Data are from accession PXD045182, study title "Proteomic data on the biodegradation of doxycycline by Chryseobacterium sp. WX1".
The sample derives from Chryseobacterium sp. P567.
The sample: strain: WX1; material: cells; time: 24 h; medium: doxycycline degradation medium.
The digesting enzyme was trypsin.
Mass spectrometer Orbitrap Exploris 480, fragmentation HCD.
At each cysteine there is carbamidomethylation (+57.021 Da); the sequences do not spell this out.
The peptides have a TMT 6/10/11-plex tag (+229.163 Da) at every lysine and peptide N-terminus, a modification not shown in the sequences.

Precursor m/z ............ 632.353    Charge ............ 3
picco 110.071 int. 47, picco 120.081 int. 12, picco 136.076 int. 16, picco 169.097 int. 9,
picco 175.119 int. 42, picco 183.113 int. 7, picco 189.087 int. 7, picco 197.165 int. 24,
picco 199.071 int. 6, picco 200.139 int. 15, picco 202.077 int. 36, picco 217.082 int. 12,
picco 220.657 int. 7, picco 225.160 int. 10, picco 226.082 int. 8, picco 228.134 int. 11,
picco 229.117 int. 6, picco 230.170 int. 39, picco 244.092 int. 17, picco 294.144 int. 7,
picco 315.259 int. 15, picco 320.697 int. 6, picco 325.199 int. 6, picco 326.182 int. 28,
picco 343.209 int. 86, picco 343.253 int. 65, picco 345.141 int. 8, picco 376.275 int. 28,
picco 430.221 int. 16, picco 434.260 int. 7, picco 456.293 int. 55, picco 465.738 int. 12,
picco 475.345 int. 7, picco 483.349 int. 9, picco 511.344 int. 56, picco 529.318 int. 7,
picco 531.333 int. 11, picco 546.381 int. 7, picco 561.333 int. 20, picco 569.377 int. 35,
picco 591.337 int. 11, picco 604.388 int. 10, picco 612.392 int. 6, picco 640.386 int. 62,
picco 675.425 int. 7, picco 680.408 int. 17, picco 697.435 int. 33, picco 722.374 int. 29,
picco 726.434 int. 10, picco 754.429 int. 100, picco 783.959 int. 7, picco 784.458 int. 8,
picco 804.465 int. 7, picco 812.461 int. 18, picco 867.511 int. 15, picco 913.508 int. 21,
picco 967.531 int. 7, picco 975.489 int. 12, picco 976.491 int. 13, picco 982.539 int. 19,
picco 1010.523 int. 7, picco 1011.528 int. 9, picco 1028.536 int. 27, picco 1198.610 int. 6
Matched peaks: 169.097 = int. PA | 175.119 = y1 | 189.087 = int. DT-CO | 199.071 = int. DT-H2O | 200.139 = int. NI-CO | 217.082 = int. DT | 226.082 = int. EN-H2O | 228.134 = int. NI | 229.117 = int. ID | 230.170 = tag ion | 244.092 = int. EN | 315.259 = a1 | 325.199 = y3-H2O | 326.182 = y3-NH3 | 343.209 = y3 | 343.253 = b1 | 345.141 = int. TDQ | 456.293 = y4 | 483.349 = a3 | 511.344 = b3 | 569.377 = y5 | 612.392 = a4 | 640.386 = b4 | 680.408 = y6-NH3 | 697.435 = y6 | 726.434 = a5 | 754.429 = b5 | 812.461 = y7 | 867.511 = b6 | 913.508 = y8 | 982.539 = b7 | 1010.523 = y9-H2O | 1028.536 = y9 | 1198.610 = b9
Call: LPAENIDTDQIIPAR
Probability: 99%
Runners-up: none in contention
Mods: only the fixed ones
Calculated mass: 1894.0363 Da
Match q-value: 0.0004
From protein: 3-isopropylmalate dehydratase small subunit (leuD, A0AAD1DV09)
Position in protein: 14-28
Observed mass: 1894.037 Da
Cleavage: one end was not made by the enzyme